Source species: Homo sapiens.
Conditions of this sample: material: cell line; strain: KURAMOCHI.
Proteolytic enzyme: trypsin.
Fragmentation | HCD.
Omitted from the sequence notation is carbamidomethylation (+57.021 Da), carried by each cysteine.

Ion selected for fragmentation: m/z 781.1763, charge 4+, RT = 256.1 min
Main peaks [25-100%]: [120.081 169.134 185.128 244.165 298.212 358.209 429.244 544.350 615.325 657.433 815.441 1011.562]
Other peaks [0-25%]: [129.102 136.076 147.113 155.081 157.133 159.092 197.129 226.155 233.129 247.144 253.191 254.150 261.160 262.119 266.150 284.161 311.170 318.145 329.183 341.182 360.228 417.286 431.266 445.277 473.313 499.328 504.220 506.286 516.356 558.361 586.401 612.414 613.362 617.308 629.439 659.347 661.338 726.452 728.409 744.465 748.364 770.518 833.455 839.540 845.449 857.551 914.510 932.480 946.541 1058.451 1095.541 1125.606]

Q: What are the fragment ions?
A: y1 147.113, y2 244.165, y3 358.209, y4 429.244, y5 615.325, y6 728.409, y7 815.441, y8 914.510, y9 1011.562, y9++ 506.286, y10 1125.606, b2 185.128, b3 298.212, b4 445.277, b5 544.350, b6 657.433, b7 770.518, b8 857.551, y1-H2O 129.102, y2-H2O 226.155, y3-NH3 341.182, b8-H2O 839.540, a2 157.133, a4 417.286, a5 516.356, a6 629.439, internal GP 155.081, internal PV-CO 169.134, internal PV 197.129, internal FV 247.144, internal PVG 254.150, internal LF 261.160, internal FN 262.119, internal SPV-H2O 266.150, internal SPV 284.161, internal NPV 311.170, internal GPY 318.145, internal LFV 360.228, internal LLFV 473.313, internal PVGPYF 661.338, Imm-F 120.081, Imm-Y 136.076, Imm-W 159.092

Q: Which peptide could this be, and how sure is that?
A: ALLFVLLSPVGPYFSSGTFNPVSLWANPK
Est. probability: 0.99

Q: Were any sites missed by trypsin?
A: None present.

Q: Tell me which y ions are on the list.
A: y1, y2, y3, y4, y5, y6, y7, y8, y9 and y10.